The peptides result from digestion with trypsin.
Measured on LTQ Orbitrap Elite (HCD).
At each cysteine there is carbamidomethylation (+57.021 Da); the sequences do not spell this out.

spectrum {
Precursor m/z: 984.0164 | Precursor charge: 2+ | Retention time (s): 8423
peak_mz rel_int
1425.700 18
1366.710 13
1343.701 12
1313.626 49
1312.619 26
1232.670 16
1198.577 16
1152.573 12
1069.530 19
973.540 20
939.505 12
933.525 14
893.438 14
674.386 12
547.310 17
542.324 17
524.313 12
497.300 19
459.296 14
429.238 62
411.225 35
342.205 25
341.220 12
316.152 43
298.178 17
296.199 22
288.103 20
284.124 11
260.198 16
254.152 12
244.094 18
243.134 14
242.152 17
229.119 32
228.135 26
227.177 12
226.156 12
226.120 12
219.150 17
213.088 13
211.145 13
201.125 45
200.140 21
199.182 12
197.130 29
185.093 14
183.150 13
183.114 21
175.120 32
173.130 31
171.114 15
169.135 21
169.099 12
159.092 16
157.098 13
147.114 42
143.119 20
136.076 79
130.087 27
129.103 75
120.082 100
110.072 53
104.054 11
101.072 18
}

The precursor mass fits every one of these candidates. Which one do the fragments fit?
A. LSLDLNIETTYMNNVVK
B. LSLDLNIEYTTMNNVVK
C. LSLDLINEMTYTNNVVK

C
The number of matched b and y ions is 8 for A, 8 for B and 10 for C.

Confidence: very high, 99%
Assigned peaks: 136.076 (imm. Y); 129.103 (y1-18); 429.238 (b4); 201.125 (b2); 316.152 (internal-SLD); 147.114 (y1); 411.225 (b4-18); 173.130 (a2); 130.087 (y1-17); 1312.619 (y11); 342.205 (internal-LDL); 296.199 (b3-18); 183.114 (b2-18); 1069.530 (y9); 1425.700 (y12); 542.324 (b5); 1198.577 (y10); 459.296 (y4); 341.220 (internal-LIN); 674.386 (y6); 524.313 (b5-18); 104.054 (imm. M)